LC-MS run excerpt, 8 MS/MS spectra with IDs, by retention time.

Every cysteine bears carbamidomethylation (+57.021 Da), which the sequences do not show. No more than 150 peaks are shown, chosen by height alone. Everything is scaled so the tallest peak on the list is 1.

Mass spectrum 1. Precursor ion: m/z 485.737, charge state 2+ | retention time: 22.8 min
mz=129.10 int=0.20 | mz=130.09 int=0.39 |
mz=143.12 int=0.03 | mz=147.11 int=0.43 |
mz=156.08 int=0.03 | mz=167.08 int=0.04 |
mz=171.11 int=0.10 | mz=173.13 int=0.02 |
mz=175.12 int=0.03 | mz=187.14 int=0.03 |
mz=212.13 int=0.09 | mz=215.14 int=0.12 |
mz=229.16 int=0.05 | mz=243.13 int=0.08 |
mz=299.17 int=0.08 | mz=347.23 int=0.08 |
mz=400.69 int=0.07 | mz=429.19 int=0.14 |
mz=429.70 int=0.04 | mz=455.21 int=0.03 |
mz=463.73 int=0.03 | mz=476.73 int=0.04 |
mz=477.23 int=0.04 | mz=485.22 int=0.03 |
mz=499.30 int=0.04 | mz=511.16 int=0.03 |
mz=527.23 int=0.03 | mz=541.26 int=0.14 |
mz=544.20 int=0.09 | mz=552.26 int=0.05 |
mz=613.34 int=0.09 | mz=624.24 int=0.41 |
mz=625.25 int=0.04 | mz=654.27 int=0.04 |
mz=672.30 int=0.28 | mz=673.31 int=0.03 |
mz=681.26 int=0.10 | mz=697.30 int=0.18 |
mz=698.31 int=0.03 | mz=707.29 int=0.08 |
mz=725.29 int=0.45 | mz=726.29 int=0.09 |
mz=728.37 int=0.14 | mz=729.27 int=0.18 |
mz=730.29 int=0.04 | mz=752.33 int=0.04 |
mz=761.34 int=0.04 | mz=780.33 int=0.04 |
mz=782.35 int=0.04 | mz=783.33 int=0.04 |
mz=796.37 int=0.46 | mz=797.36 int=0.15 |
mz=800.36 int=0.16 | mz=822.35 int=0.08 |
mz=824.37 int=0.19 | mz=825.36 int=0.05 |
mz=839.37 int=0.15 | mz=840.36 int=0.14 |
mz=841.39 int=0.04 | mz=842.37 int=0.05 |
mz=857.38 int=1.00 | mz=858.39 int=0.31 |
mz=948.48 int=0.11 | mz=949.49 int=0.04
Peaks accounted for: 857.38 [y8], 796.37 [a8], 725.29 [b7], 147.11 [y1], 624.24 [b6], 130.09 [y1-NH3], 858.39 [y8 iso1], 672.30 [y6], 129.10 [y1-H2O], 824.37 [b8], 697.30 [a7], 800.36 [y7], 839.37 [y8-H2O], 797.36 [a8 iso1], 840.36 [y8-NH3], 541.26 [y5], 429.19 [y8++], 171.11 [b2], 726.29 [b7 iso1], 707.29 [b7-H2O], 299.17 [b3], 347.23 [y3], 400.69 [y7++], 229.16 [y2-NH3], 783.33 [y7-NH3], 625.25 [b6 iso1], 477.23 [parent-NH3++], 429.70 [y8++ iso1], 782.35 [y7-H2O], 476.73 [parent-H2O++], 673.31 [y6 iso1], 143.12 [a2], 698.31 [a7 iso1]
Peptide: LGQMGDTVK and a sodium ion in place of a proton (+21.982 Da), position not fixed by the fragments
Est. probability: 0.90
Competing matches: none in contention

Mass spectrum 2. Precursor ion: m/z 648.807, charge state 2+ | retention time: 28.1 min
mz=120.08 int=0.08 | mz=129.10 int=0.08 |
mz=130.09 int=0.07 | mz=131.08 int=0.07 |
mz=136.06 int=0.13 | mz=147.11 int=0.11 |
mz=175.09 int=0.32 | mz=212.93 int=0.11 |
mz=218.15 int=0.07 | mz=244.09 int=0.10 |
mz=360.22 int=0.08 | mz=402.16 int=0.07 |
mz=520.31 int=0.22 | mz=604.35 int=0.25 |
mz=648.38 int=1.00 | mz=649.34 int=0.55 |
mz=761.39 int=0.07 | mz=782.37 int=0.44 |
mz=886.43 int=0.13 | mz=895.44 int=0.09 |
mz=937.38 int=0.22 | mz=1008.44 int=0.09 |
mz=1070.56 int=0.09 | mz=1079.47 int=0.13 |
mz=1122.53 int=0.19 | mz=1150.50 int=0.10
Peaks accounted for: 782.37 [y8], 937.38 [b9], 1079.47 [b11], 147.11 [y1], 1150.50 [b12], 244.09 [internal DQ], 895.44 [y9], 1008.44 [b10], 129.10 [y1-H2O], 360.22 [y4], 402.16 [b4], 130.09 [y1-NH3], 218.15 [y2], 131.08 [a2]
Peptide: SADQIAAEEAAAK, carrying a sodium ion in place of a proton (+21.982 Da) at an undetermined site
Est. probability: 0.90
Competing matches: none in contention

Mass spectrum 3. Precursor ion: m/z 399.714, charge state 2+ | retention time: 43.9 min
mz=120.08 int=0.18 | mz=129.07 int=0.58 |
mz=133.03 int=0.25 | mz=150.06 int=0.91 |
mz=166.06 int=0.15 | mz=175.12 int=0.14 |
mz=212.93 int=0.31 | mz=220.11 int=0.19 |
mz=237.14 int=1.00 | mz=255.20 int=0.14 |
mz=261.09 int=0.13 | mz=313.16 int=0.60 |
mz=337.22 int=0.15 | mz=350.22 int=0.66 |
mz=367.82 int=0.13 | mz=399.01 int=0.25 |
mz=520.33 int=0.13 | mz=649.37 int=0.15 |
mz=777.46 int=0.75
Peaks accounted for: 237.14 [b2], 150.06 [y1], 350.22 [b3], 649.37 [b6], 520.33 [b5], 261.09 [y2-H2O]
Peptide: VHILGEM
Est. probability: 0.95
Competing matches: none in contention
PTMs: none | Bonds covered: 4 of 6

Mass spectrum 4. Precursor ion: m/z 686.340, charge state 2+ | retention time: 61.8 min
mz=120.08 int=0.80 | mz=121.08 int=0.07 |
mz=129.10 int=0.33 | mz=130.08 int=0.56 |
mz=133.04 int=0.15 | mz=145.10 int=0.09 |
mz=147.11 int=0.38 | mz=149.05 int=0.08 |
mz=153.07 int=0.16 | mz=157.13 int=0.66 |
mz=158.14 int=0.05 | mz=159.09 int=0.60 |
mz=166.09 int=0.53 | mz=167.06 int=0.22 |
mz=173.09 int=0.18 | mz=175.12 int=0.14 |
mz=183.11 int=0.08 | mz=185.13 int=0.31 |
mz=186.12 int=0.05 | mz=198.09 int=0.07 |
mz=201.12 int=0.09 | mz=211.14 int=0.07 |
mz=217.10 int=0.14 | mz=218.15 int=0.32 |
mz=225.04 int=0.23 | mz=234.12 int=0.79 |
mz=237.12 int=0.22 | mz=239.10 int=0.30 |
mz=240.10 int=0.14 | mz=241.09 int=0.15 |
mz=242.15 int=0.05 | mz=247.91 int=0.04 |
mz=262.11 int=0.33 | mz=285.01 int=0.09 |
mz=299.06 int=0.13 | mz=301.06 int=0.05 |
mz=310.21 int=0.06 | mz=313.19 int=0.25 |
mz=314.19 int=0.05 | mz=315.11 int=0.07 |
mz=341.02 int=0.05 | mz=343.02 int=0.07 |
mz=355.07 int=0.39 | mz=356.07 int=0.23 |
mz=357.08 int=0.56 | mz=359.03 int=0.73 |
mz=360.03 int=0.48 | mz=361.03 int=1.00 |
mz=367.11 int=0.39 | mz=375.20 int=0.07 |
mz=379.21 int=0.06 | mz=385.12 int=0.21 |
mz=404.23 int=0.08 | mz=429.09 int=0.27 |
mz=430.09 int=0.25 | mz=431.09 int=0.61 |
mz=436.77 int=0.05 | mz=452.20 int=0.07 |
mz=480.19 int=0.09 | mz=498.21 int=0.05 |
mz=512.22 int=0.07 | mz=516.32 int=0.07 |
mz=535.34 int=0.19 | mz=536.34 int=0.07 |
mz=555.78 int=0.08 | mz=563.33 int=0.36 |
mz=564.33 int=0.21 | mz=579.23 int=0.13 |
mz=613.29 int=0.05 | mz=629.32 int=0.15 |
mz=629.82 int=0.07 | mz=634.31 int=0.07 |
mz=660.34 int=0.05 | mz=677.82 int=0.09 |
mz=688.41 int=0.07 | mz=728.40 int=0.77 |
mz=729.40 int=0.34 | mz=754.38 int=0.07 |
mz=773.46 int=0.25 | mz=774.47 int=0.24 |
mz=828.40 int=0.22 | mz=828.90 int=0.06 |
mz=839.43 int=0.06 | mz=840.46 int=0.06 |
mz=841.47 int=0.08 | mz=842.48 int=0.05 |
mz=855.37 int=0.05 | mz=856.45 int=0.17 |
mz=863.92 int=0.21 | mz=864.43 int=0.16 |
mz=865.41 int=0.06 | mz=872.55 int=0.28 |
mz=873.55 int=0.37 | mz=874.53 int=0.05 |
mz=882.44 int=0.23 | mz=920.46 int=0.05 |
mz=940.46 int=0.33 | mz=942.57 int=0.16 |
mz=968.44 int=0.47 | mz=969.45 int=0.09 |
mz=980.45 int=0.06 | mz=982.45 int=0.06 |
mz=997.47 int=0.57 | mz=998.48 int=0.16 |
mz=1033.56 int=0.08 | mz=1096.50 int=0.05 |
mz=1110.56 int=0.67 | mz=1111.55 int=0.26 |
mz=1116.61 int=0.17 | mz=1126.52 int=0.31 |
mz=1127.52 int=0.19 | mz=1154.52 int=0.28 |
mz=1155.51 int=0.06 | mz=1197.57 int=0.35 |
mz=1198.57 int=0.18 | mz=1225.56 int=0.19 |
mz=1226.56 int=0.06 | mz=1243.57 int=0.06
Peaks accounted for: 120.08 [F immonium], 234.12 [a2], 1110.56 [y10], 159.09 [W immonium], 997.47 [y9], 968.44 [b9], 147.11 [y1], 1197.57 [a11], 262.11 [b2], 129.10 [y1-H2O], 218.15 [y2], 1154.52 [b10], 1111.55 [y10 iso1], 1225.56 [b11], 1198.57 [a11 iso1], 998.48 [y9 iso1], 629.32 [y11++], 677.82 [parent-NH3++], 969.45 [b9 iso1], 201.12 [y2-NH3], 404.23 [y3], 555.78 [y10++], 375.20 [b3], 512.22 [b4], 121.08 [F immonium iso1], 629.82 [y11++ iso1], 980.45 [y9-NH3], 1226.56 [b11 iso1], 855.37 [b8]
Peptide: NFLDQTGGLWAK with a sodium ion in place of a proton (+21.982 Da); the site is not settled
Est. probability: 0.90
Competing matches: none in contention

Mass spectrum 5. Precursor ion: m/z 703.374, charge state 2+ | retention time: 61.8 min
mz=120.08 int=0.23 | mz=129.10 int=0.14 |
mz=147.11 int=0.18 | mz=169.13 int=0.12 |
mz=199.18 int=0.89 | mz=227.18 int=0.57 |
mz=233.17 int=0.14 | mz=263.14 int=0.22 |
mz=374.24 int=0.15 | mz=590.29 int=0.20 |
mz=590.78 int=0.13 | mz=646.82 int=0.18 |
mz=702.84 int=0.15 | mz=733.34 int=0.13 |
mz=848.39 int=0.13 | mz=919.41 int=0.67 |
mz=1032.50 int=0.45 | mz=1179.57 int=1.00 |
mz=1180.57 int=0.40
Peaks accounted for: 1179.57 [y11], 199.18 [a2], 919.41 [y9], 227.18 [b2], 1032.50 [y10], 1180.57 [y11 iso1], 120.08 [F immonium], 590.29 [y11++], 147.11 [y1], 646.82 [y12++], 374.24 [b3], 129.10 [y1-H2O]
Peptide: ILFLADGSATFTK and a sodium ion in place of a proton (+21.982 Da), position not fixed by the fragments
Est. probability: 0.90
Competing matches: none in contention

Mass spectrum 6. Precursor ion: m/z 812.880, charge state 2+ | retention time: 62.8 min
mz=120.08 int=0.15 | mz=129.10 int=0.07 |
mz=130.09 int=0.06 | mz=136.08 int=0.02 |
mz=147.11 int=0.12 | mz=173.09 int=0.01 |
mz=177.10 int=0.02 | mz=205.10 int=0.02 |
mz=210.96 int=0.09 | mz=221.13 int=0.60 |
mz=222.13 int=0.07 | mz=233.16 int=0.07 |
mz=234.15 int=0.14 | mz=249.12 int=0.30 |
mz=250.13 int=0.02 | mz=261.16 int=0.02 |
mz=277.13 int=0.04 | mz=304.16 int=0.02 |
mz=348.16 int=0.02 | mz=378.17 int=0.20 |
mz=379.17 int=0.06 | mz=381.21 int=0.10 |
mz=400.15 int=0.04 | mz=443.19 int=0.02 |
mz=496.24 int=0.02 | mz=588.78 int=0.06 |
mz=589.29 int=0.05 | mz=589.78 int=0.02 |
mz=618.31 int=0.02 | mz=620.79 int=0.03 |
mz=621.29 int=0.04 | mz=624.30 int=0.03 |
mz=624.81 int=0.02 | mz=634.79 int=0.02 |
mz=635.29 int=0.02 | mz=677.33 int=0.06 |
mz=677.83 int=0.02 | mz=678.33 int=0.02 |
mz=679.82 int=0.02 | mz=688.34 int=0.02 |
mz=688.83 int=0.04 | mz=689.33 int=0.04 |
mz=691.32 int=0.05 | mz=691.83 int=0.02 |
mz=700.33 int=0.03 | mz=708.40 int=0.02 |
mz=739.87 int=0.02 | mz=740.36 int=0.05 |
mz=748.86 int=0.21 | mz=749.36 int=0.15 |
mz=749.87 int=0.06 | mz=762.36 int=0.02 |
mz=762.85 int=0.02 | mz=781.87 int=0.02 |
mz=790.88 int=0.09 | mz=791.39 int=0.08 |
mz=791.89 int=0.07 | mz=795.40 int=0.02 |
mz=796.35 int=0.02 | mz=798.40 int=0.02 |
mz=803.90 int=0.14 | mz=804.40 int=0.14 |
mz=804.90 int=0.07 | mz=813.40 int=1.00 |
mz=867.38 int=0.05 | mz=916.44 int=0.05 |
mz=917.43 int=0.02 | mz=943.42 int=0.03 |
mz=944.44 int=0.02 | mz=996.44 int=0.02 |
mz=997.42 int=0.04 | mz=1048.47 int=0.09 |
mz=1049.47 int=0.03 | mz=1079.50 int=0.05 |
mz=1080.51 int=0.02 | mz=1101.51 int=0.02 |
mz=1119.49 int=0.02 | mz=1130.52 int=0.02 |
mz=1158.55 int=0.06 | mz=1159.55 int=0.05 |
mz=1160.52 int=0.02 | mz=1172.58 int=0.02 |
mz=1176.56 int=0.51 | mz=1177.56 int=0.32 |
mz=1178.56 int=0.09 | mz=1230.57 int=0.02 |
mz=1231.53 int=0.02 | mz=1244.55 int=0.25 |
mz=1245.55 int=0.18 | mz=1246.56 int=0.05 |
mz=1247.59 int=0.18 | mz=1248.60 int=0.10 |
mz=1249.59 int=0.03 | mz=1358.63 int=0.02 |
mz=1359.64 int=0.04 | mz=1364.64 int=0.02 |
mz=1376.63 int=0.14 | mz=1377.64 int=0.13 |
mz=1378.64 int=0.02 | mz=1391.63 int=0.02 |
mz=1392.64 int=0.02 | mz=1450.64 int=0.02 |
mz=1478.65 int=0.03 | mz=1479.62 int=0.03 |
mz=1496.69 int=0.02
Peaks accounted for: 221.13 [a2], 1176.56 [y10], 1177.56 [y10 iso1], 249.12 [b2], 1244.55 [b11], 378.17 [b3], 1245.55 [b11 iso1], 1247.59 [y11], 120.08 [F immonium], 234.15 [y2], 1376.63 [y12], 1377.64 [y12 iso1], 147.11 [y1], 381.21 [y3], 1248.60 [y11 iso1], 1178.56 [y10 iso2], 129.10 [y1-H2O], 222.13 [a2 iso1], 588.78 [y10++], 130.09 [y1-NH3], 1158.55 [y10-H2O], 379.17 [b3 iso1], 916.44 [y8], 589.29 [y10++ iso1], 1079.50 [y9], 1159.55 [y10-H2O iso1], 1246.56 [b11 iso2], 688.83 [y12++], 689.33 [y12++ iso1], 1359.64 [y12-H2O iso1], 1478.65 [b13], 1249.59 [y11 iso2], 624.30 [y11++], 1391.63 [b12], 250.13 [b2 iso1], 1358.63 [y12-H2O], 1378.64 [y12 iso2], 1230.57 [y11-NH3], 762.36 [y13++], 1392.64 [b12 iso1], 496.24 [y4], 1080.51 [y9 iso1], 679.82 [y12-H2O++], 136.08 [Y immonium], 762.85 [y13++ iso1], 348.16 [internal FEA]
Peptide: TFEAPYGEIVDFSK with a sodium ion in place of a proton (+21.982 Da) (unlocalised)
Est. probability: 0.90
Competing matches: none in contention

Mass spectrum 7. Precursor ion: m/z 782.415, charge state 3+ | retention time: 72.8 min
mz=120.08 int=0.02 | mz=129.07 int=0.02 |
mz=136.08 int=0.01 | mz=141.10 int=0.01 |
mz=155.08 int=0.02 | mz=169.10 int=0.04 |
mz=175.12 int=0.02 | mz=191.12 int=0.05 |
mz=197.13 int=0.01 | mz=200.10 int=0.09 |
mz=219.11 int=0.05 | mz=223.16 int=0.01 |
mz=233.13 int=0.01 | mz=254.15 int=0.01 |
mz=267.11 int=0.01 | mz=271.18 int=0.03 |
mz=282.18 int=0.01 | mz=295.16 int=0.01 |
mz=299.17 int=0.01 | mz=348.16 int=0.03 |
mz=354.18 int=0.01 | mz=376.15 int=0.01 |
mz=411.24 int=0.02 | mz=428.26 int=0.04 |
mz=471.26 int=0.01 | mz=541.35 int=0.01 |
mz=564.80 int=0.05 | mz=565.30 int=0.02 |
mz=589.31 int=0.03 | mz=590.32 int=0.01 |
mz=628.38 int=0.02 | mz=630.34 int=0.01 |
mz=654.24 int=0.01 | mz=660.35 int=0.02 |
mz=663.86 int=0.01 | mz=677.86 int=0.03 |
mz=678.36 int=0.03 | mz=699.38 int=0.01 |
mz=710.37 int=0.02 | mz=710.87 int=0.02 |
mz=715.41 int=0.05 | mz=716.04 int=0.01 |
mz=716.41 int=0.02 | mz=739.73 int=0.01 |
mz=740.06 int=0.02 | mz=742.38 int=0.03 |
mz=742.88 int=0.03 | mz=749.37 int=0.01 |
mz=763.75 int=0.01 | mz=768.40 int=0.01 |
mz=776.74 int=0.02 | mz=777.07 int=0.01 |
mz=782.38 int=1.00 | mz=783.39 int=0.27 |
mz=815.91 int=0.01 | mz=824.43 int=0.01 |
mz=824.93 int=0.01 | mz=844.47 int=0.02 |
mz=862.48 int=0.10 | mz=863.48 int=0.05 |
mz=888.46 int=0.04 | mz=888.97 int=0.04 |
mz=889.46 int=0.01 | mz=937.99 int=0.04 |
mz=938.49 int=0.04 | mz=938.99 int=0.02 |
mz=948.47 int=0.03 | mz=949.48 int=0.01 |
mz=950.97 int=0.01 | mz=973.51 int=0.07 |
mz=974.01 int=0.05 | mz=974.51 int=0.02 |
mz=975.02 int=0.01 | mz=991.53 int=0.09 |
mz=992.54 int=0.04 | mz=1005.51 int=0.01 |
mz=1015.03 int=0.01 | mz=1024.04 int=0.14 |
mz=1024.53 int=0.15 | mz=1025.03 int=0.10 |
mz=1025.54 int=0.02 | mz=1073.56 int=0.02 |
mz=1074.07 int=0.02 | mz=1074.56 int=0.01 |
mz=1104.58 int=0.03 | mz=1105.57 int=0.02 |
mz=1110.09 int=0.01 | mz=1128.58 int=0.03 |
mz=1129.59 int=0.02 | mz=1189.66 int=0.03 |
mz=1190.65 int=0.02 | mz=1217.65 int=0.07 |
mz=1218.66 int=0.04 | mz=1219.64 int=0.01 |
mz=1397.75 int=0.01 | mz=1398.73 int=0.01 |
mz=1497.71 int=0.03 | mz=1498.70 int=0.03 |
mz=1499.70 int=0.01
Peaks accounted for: 1024.53 [y19++ iso1], 1024.04 [y19++], 862.48 [y8], 1025.03 [y19++ iso2], 991.53 [y9], 200.10 [b3], 1217.65 [b13], 973.51 [y18++], 974.01 [y18++ iso1], 564.80 [y10++], 863.48 [y8 iso1], 715.41 [y7], 992.54 [y9 iso1], 888.46 [y16++], 428.26 [y4], 1218.66 [b13 iso1], 888.97 [y16++ iso1], 938.49 [y17++ iso1], 937.99 [y17++], 1104.58 [b12], 1189.66 [a13], 742.38 [b15++], 742.88 [b15++ iso1], 271.18 [y5++], 1128.58 [y10], 948.47 [b10], 677.86 [b14++], 678.36 [b14++ iso1], 155.08 [internal PG], 974.51 [y18++ iso2], 1073.56 [y20++], 716.41 [y7 iso1], 411.24 [y4-NH3], 175.12 [y1], 120.08 [F immonium], 1129.59 [y10 iso1], 938.99 [y17++ iso2], 740.06 [y21+++ iso1], 1025.54 [y19++ iso3], 565.30 [y10++ iso1], 1074.07 [y20++ iso1], 129.07 [b2], 844.47 [y8-H2O], 1190.65 [a13 iso1], 776.74 [parent-NH3+++], 628.38 [y6], 949.48 [b10 iso1], 777.07 [parent-NH3+++ iso1], 1074.56 [y20++ iso2], 1397.75 [y13], 889.46 [y16++ iso2], 267.11 [internal HE], 471.26 [b6], 254.15 [internal PGV], 299.17 [b4], 699.38 [y13++], 1015.03 [y19-H2O++], 815.91 [b16++], 739.73 [y21+++], 716.04 [y20+++], 1005.51 [b11], 824.43 [y15++], 950.97 [b19-NH3++], 975.02 [y18++ iso3], 541.35 [y5], 824.93 [y15++ iso1]
Peptide: GAAVTAVQIDGVLHEFSSIPGVR with a sodium ion in place of a proton (+21.982 Da) (unlocalised)
Est. probability: 0.90
Competing matches: none in contention

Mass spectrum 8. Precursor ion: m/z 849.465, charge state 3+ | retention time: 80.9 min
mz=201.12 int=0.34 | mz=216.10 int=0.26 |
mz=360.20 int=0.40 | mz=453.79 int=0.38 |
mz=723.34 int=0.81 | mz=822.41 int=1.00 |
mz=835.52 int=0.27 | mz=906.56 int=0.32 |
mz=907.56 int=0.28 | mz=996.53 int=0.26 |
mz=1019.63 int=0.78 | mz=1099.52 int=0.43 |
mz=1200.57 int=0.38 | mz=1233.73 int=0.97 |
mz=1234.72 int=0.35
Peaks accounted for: 822.41 [y7], 1233.73 [b12], 723.34 [y6], 1019.63 [b10], 1099.52 [y9], 360.20 [y3], 453.79 [b9++], 1200.57 [y10], 1234.72 [b12 iso1], 201.12 [internal VT], 906.56 [b9], 907.56 [b9 iso1], 835.52 [b8]
Peptide: AIGLRPINALVDITNYVTFDQGR
Est. probability: 0.90
Competing matches: none in contention
PTMs: none | Bonds covered: 9 of 22

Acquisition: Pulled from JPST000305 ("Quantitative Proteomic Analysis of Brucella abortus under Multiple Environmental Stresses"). Sample species: Brucella abortus. Proteolytic enzyme: trypsin. Acquired on Q Exactive.